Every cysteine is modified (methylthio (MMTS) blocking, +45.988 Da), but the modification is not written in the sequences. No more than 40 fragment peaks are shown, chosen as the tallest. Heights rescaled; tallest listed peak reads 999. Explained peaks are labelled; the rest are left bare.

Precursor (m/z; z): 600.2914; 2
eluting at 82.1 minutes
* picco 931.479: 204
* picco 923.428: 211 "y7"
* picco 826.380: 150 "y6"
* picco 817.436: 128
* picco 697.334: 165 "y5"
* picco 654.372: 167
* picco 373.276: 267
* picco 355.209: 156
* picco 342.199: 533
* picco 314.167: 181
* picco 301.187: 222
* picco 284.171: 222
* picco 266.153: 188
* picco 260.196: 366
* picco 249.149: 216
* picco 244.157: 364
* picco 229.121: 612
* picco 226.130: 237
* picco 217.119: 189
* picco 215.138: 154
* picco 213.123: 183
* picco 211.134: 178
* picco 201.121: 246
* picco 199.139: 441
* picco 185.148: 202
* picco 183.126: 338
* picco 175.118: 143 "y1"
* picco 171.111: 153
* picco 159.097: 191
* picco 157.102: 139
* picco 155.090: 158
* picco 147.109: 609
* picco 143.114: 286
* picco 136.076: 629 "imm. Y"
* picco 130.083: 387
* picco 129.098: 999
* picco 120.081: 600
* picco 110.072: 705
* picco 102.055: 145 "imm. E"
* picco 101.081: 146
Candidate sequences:
1. YLPEYMEVR (prob. 90%)
Modifications: none
Theoretical neutral mass: 1198.5692 Da
Precursor mass error: -0.8 ppm
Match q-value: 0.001
Precursor neutral mass: 1198.568 Da
Stretches of unproven order: Y1-L2, Y5-V8

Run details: Sampled organism(s): Campylobacter jejuni subsp. jejuni 81116. Conditions of this sample: strain: 81116; genome: CP000814; material: cells; extract: periplasmic proteins (osmotic shock, TCA precipitation); medium: BHI with 5% fetal bovine serum; time: 16-18 h; setting: microaerobic, 37 °C. The peptides result from digestion with trypsin. Instrument: Q Exactive.